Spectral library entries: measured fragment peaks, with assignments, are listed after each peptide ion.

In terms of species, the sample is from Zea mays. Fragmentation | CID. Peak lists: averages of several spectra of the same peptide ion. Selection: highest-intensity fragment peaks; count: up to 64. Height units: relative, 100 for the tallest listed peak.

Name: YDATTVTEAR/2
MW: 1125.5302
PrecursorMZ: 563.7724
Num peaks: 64
233.0872 4
246.1507 4 y2
251.0968 10 a2
279.0907 32 b2
287.0927 6
288.1974 14
325.1824 4
350.1279 16 b3
353.1766 5
371.1499 5
375.1910 7 y3
403.2218 6
405.1701 4
415.1543 2
433.1658 4 b4-H2O
434.1609 3
451.1758 8 b4
473.2268 7 y9-H2O++
476.2378 40 y4
516.2034 6
518.2497 18
520.3032 6
524.2282 2
534.2089 10 b5-H2O
536.7500 3
545.2247 2
545.7141 3
545.7510 6
554.2296 7
554.7276 14
555.7473 4
555.7873 25
574.3115 5
575.3033 55 y5
577.3012 3
585.2787 2
658.3440 6 y6-H2O
671.3262 2
676.3506 100 y6
681.3075 21
688.3522 13
711.4017 5
733.3736 3
738.3287 53
741.3789 6
749.3174 2
759.3890 29 y7-H2O
764.3041 4
777.3971 93 y7
794.3646 6
821.3642 6
830.4205 7 y8-H2O
838.4018 5
839.3766 32
848.4344 83 y8
872.4766 8
884.4476 4
895.4210 14
919.4410 2
943.5039 5
945.4460 7 y9-H2O
953.4210 4
963.4592 60 y9
1000.5264 7
Probability correct: 0.99

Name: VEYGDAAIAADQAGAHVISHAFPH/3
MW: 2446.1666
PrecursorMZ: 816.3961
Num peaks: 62
201.1215 21 a2
229.1120 45 b2
253.1254 29 y2
336.1183 23 internal-YGD
400.1941 27 y3
450.1915 16
478.1848 45
499.2254 7
518.1808 17
522.7682 11 y9++
563.2803 21
564.2203 23 b5
589.2235 20
590.2220 40
591.2732 27
592.2676 13
607.2305 19
607.2631 28 a6
608.2912 19 y5
635.2578 28 b6
662.2983 17
686.3391 14 y13++
695.3153 34 y6
696.8455 12
699.3438 14
700.3765 13
706.2968 50 b7
720.3131 11
740.3546 30 y22+++
740.6849 50 y22+++ iso1
743.8538 33 y14++
744.3501 45 y14++ iso1
778.3686 14
779.3717 45 y15++
779.8715 48 y15++ iso1
780.8934 12
791.3942 13 a8
806.9121 29
807.4319 21
808.3951 19 y7
811.7157 15
818.0187 10
818.3828 67
818.4239 64
818.8619 17
818.9023 15
819.3749 43 b8
862.4211 13 y17-H2O++
871.4326 100 y17++
888.4351 15
898.4473 13 y18-NH3++
906.9491 73 y18++
942.4666 49 y19++
961.4688 6
961.5158 27
999.9826 23 y20++
1028.4910 74 y21++
1055.0380 10
1071.5553 44
1110.0206 88 y22++
1118.5450 19
1172.5706 12 y11
Probability correct: 0.99

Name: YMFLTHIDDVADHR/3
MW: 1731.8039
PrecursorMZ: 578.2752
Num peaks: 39
219.1075 16
267.1110 17 a2
294.1626 7 y2-H2O
442.1704 13 b3
453.2575 7
471.2608 11
490.2705 10
499.2575 14 internal-FLTH
508.5914 28
539.2503 27 y9++
573.5916 8
589.7707 41 y10++
597.3083 11 y5
601.3017 7
612.3375 9
618.3272 13
646.8077 12
647.3176 10
696.3331 11
710.7996 8
710.8437 16 y12-H2O++
712.3327 12 y6
714.3421 10
719.8466 98 y12++
720.3455 100 y12++ iso1
774.8205 31
785.3652 87 y13++
815.3349 11
827.3546 40 y7
842.3961 17
846.4583 7
873.3139 8
923.4162 5 y8-NH3
940.4358 29 y8
941.4354 31 y8 iso1
973.4265 10
1002.3486 13
1128.5229 8
1162.5183 6
Probability correct: 0.99

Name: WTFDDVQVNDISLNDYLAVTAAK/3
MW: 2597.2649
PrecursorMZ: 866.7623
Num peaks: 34
314.2003 18 internal-ISL
329.1394 22 internal-VND
390.2288 71 y4
396.2179 22
557.7649 19
560.3324 72 y6
640.3272 26
655.3158 31
667.3303 28
667.7995 23
673.4164 60 y7
701.8024 21
736.3170 30 a6
747.3252 29
764.3153 70 b6
836.4808 40 y8
858.4074 34
861.0731 21 p-NH3+++
874.3585 24 b7-H2O
882.3842 32
883.4223 26
892.3715 96 b7
951.5043 86 y9
991.4409 45 b8
1035.4834 37
1051.5029 26
1055.5839 18
1065.5380 100 y10
1067.5695 28
1077.5233 28
1178.6320 52 y11
1220.5092 59 b10
1265.6473 53 y12
1309.6456 25
Probability correct: 0.99

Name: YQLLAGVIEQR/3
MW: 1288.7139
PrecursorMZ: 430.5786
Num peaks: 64
227.1697 9 internal-LL
275.0958 8 b2-NH3
292.1239 27 b2
294.1765 6
303.1723 32 y2
304.1251 6
311.2024 4
360.1853 5
371.1956 8
377.2105 9 a3
380.1518 4
405.2076 35 b3
409.2401 10
414.1993 16 y3-H2O
415.1899 9 y3-NH3
417.2077 6
420.1821 10
432.2095 91 y3
435.2608 14
462.2232 3
466.2612 10
483.2871 6
485.2373 6
488.2449 12
490.2977 9 a4
491.2857 8 y9-NH3++
503.2668 7
518.2903 13 b4
519.2802 21
520.2849 35
528.2658 4 y4-NH3
530.2823 7
533.2583 13
545.2957 100 y4
547.2897 11
551.2443 3
555.2777 3
572.3319 9
582.3326 20
583.3142 4
589.3283 3 b5
604.3355 3
611.3133 4
614.3576 4
618.3587 8 a6
619.3497 3
628.3518 4
629.3177 9 b6-NH3
632.3355 4
632.3679 9
633.3688 24
643.3695 6
644.3691 13 y5
646.3480 19 b6
650.3839 8
678.4005 3
701.3850 28 y6
718.4245 4
745.4012 8 b7
746.4274 7
747.4445 6
772.4172 19 y7
773.3989 8
886.5062 4
Probability correct: 0.99